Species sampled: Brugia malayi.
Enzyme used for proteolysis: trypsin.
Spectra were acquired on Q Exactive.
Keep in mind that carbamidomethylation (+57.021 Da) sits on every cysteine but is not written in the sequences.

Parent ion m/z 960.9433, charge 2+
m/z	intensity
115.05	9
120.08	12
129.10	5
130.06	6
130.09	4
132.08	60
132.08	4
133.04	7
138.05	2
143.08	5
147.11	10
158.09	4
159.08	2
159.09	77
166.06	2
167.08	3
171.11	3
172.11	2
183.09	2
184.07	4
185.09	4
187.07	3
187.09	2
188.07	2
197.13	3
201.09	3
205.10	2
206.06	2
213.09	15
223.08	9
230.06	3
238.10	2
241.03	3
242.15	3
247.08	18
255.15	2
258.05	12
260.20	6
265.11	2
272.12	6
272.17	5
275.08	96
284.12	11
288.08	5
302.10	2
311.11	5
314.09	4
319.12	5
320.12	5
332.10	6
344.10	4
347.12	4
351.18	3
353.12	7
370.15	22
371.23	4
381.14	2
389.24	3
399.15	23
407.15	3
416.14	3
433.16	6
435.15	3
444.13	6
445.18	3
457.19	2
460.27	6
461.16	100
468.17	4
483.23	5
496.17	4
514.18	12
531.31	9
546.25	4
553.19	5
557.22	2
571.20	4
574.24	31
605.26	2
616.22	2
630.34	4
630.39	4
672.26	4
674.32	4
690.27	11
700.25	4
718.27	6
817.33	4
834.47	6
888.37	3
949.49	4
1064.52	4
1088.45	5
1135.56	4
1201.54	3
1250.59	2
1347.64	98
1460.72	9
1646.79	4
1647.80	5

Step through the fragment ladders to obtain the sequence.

The uncharged mass of the precursor at m/z 960.9433 (2+) is 1919.872 Da.

y ions in order from the C-terminus, measured from water plus a proton (19.018):
y1 147.11: +128.09 = K
y2 260.20: +113.09 = L/I
y3 389.24: +129.04 = E
y4 460.27: +71.03 = A
y5 531.31: +71.04 = A
y? 834.47: +303.16 = a gap (could be F + R, in either order)
y? 949.49: +115.02 = D
y? 1064.52: +115.03 = D
y? 1135.56: +71.04 = A
y? 1250.59: +115.03 = D
y? 1347.64: +97.05 = P
y? 1460.72: +113.08 = L/I
y? 1646.79: +186.07 = W
MH+ minus the last y ion: 274.09 = a gap (could be C(+57.02) + N, in either order)

b series, N-terminal residue first, counted from a proton (1.007):
b2 275.08: +274.07 = a gap (could be C(+57.02) + N, in either order)
b3 461.16: +186.08 = W
b4 574.24: +113.08 = L/I

What the steps support is [gap 274.07]WLPDADD[gap 303.16]AAELK; they leave the rest open. Read L as L or I.

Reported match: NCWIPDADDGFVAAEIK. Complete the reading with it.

Gap 274.07 -> NC(cam) (274.074)
Gap 303.16 -> GFV (303.158)
Total: 1919.872 Da calculated, 1919.872 Da from the precursor.

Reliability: firm
Annotation:
b3	461.16
y13	1347.64
b2	275.08
immonium W	159.09
b4	574.24
internal PDAD	399.15
a2	247.08
internal PD	213.09
b2-NH3	258.05
internal PDADD	514.18
immonium F	120.08
internal PDA	284.12
y1	147.11
y14	1460.72
y5	531.31
immonium C(cam)	133.04
y8	834.47
a3	433.16
y2	260.20
b3-NH3	444.13
internal AAE	272.12
y4	460.27
y1-H2O	129.10
internal AA	143.08
internal DGF	320.12
internal CW-CO	319.12
y15 iso1	1647.80
internal DDG	288.08
y13++	674.32
y1-NH3	130.09
internal CW	347.12
internal PD-CO	185.09
a4	546.25
internal PDADDG	571.20
y11	1135.56
y10	1064.52
y3-H2O	371.23
y15	1646.79
y9	949.49
internal DA	187.07
internal VA	171.11
internal DDGF	435.15
y3	389.24
internal AE	201.09
internal VAA	242.15
internal GF	205.10
y12	1250.59
internal DAD	302.10
b4-NH3	557.22
internal DA-CO	159.08